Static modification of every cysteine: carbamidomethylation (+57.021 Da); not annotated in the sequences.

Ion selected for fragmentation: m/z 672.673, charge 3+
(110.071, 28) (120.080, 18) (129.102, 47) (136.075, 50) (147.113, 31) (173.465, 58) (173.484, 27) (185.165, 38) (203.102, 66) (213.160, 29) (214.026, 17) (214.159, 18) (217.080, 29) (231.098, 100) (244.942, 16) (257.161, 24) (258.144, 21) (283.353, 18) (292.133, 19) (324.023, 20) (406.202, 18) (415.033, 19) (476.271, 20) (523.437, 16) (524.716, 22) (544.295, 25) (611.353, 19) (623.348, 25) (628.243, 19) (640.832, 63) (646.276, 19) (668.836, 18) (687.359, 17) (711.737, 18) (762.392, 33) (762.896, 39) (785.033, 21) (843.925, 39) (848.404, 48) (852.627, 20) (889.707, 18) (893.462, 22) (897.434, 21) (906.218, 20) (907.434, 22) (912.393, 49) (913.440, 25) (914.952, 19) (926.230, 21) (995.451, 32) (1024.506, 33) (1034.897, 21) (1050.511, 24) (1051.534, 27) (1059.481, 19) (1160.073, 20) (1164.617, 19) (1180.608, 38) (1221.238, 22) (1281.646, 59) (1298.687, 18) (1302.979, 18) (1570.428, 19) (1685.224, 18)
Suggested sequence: TEVYK[+114.0429]TGVTHYFSLEK
Conf.: 99%
Next best: none close
Mods: a diglycine remnant of ubiquitin on K5; Formula: C92H138N22O29; Calculated mass: 2015.0000 Da; Backbone bonds with an ion: 9 of 15; From protein: Short-chain dehydrogenase/reductase family 42E member 1 (Sdr42e1, Q9D665); Protein positions: 315-330; Protein's organism: Mus musculus; Observed mass: 2014.997 Da; Order not fixed by the main ion series: T1-E2, G7-V8, T9-Y11, S13-E15
Peak identities:
(110.071, 28)[Imm-H] (120.080, 18)[Imm-F] (129.102, 47)[y1-18] (136.075, 50)[Imm-Y] (147.113, 31)[y1] (173.465, 58)[?] (173.484, 27)[?] (185.165, 38)[?] (203.102, 66)[a2] (213.160, 29)[?] (214.026, 17)[?] (214.159, 18)[?] (217.080, 29)[?] (231.098, 100)[b2] (244.942, 16)[?] (257.161, 24)[?] (258.144, 21)[y2-18] (283.353, 18)[?] (292.133, 19)[?] (324.023, 20)[?] (406.202, 18)[?] (415.033, 19)[?] (476.271, 20)[y4] (523.437, 16)[?] (524.716, 22)[?] (544.295, 25)[?] (611.353, 19)[?] (623.348, 25)[y5] (628.243, 19)[?] (640.832, 63)[?] (646.276, 19)[?] (668.836, 18)[?] (687.359, 17)[?] (711.737, 18)[?] (762.392, 33)[y12(2+)] (762.896, 39)[y12(2+) 13C] (785.033, 21)[?] (843.925, 39)[y13(2+)] (848.404, 48)[?] (852.627, 20)[?] (889.707, 18)[?] (893.462, 22)[y14(2+)] (897.434, 21)[?] (906.218, 20)[?] (907.434, 22)[?] (912.393, 49)[?] (913.440, 25)[?] (914.952, 19)[?] (926.230, 21)[?] (995.451, 32)[?] (1024.506, 33)[y8] (1034.897, 21)[?] (1050.511, 24)[?] (1051.534, 27)[?] (1059.481, 19)[?] (1160.073, 20)[?] (1164.617, 19)[?] (1180.608, 38)[y10] (1221.238, 22)[?] (1281.646, 59)[y11] (1298.687, 18)[?] (1302.979, 18)[?] (1570.428, 19)[?] (1685.224, 18)[?]

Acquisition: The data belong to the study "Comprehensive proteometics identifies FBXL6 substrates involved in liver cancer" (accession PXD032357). Biological source: Mus musculus. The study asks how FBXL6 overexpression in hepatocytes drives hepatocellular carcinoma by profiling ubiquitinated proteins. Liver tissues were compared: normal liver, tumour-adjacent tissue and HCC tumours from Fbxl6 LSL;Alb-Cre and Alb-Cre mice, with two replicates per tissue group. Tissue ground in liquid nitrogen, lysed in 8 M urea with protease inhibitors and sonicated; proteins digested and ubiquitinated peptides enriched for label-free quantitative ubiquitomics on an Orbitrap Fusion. Sample conditions: material: liver tissue; health: normal tissue. Peptides were generated by digestion with trypsin. The peptide ions were fragmented by HCD; the mass spectrometer was Orbitrap Fusion.